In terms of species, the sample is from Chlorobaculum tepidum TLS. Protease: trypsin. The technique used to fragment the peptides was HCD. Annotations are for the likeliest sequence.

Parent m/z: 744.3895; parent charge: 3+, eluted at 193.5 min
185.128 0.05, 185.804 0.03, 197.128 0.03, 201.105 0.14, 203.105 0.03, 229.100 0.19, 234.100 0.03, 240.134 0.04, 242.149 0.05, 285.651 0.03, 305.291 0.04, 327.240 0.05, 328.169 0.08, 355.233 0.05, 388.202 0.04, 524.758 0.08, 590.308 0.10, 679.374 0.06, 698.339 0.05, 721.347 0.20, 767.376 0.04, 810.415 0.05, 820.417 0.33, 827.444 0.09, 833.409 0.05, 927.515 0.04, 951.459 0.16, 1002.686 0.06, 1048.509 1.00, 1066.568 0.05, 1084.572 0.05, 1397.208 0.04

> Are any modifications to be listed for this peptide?
No.

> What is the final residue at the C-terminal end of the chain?
R, that is, arginine.

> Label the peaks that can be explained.
- 590.308: y5
- 721.347: y6 +M
- 820.417: y7 +V
- 951.459: y8 +M
- 1048.509: y9 +P
- 524.758: y9(2+)
- 185.128: b2 +LA
- 242.149: b3 +G
- 355.233: b4 +L
- 827.444: b8
- 1084.572: b11 +VAS
- 388.202: y3-NH3
- 679.374: b7-NH3
- 810.415: b8-NH3
- 1066.568: b11-H2O
- 327.240: a4
- 197.128: internal-VP
- 201.105: internal-PM-CO
- 229.100: internal-PM
- 328.169: internal-VPM

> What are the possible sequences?
1) LAGLLNNMVASVPMVMNAVMR (prob. 0.99)